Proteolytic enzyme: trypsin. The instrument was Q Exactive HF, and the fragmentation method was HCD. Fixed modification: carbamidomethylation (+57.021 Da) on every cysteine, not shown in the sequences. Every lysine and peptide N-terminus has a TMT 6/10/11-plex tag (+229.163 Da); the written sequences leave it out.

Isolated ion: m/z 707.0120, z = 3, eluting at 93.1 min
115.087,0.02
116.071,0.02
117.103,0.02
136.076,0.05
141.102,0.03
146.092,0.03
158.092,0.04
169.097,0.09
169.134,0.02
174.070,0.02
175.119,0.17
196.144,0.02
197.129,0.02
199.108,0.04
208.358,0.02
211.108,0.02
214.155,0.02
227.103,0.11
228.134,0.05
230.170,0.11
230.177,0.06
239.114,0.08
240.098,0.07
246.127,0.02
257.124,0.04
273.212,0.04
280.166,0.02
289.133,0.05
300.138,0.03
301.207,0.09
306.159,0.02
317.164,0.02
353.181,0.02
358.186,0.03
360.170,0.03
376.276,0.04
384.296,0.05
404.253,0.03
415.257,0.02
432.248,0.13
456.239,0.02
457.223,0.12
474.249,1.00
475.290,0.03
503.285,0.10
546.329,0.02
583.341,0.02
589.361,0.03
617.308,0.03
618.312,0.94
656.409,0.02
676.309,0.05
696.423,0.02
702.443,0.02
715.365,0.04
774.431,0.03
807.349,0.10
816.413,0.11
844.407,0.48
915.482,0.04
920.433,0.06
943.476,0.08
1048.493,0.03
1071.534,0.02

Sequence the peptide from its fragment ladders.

Since the precursor at m/z 707.0120 has charge 3+, its neutral mass is 2118.014 Da.

The y ladder begins at 19.018 (water plus a proton) and is read from the C-terminus:
y1 175.119: +156.101 = R
y2 306.159: +131.040 = M
y4 474.249: +168.090 = a gap that may be A + P (this step gives no order)
y6 676.309: +202.060 = a gap that may be A + M, or D + S (this step gives no order)
y7 807.349: +131.040 = M
y8 920.433: +113.084 = L/I
y9 1048.493: +128.060 = Q
Step from the last y ion to MH+: 1070.53 = a gap of unknown composition

Start at 1.007 (a proton) and follow the b series from the N-terminus:
b1 301.207: +300.200 = A with the terminal +229.16
b2 432.248: +131.041 = M
b3 503.285: +71.037 = A
b4 618.312: +115.027 = D
b5 715.365: +97.053 = P
b6 844.407: +129.042 = E
b7 943.476: +99.069 = V
b8 1071.534: +128.058 = Q

These singly charged ions give only part of the sequence: AMADPEVQQLM[202.060 Da][168.090 Da]MR. Read L as L or I.

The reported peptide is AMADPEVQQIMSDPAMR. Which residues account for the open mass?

Gap 202.060 -> SD (202.059)
Gap 168.090 -> PA (168.090)
Calculated mass 2118.011 Da; observed 2118.014 Da.

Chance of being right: 99%
Fragment matches: 141.10 (internal PA-CO); 158.09 (y1-NH3); 169.10 (internal PA); 175.12 (y1); 199.11 (internal PE-CO); 227.10 (internal PE); 228.13 (internal VQ); 230.17 (cleaved tag); 257.12 (internal QQ); 273.21 (a1); 289.13 (y2-NH3); 300.14 (internal PAM); 301.21 (b1); 306.16 (y2); 360.17 (y3-NH3); 404.25 (a2); 432.25 (b2); 456.24 (y4-H2O); 457.22 (y4-NH3); 474.25 (y4); 475.29 (a3); 503.29 (b3); 618.31 (b4); 676.31 (y6); 715.37 (b5); 807.35 (y7); 816.41 (a6); 844.41 (b6); 915.48 (a7); 920.43 (y8); 943.48 (b7); 1048.49 (y9); 1071.53 (b8)